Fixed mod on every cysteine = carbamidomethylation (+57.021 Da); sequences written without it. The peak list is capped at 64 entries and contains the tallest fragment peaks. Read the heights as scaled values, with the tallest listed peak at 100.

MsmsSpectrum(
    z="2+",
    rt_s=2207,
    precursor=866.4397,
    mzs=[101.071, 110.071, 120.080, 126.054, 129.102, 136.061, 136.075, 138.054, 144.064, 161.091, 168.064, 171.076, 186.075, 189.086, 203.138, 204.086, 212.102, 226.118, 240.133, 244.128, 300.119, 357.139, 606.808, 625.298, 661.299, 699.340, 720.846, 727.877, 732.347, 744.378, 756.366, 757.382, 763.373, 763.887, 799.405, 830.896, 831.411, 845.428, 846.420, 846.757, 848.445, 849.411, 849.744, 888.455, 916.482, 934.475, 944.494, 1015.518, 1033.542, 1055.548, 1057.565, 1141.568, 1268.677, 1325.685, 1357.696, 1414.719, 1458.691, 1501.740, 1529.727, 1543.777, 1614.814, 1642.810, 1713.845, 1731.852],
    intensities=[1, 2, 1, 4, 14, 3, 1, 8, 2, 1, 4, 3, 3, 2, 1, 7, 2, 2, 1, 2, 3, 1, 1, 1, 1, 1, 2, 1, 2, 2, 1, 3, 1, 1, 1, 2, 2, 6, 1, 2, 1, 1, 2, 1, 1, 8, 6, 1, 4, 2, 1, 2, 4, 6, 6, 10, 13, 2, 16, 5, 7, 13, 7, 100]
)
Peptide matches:
1) STEGPNLVTRCKDALA [highly likely, 90%]
PTMs: only the fixed ones
Formula: C71H122N22O26S
Calculated monoisotopic mass: 1730.8621 Da
Precursor error: +1.6 ppm
Share of listed intensity explained: 58%
Backbone bonds with an ion: 7 of 15
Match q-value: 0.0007
Measured neutral mass: 1730.865 Da
Residues whose order the peaks leave open: S1-T2, E3-L7, T9-R10, C11-D13
Ions assigned:
- precursor, 1731.852
- b14, 1529.727
- b13, 1458.691
- b15, 1642.810
- y8, 934.475
- a15, 1614.814
- y14, 1543.777
- y9, 1033.542
- b2-H2O, 171.076
- b3-H2O, 300.119
- a14, 1501.740
- b2, 189.086
- b13-H2O²⁺, 720.846
- b10, 1055.548
- b4-H2O, 357.139
- b14-H2O²⁺, 756.366
- y14-NH3²⁺, 763.887
- y9-H2O, 1015.518
- a2, 161.091
- y2, 203.138

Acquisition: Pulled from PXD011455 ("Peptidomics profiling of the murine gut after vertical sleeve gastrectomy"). This sample is of Mus musculus origin. The sample: extract: 80% acetonitrile supernatant, HLB solid phase extraction, reduced and alkylated peptides. The peptides were analyzed without enzymatic digestion. Mass spectrometer: Q Exactive.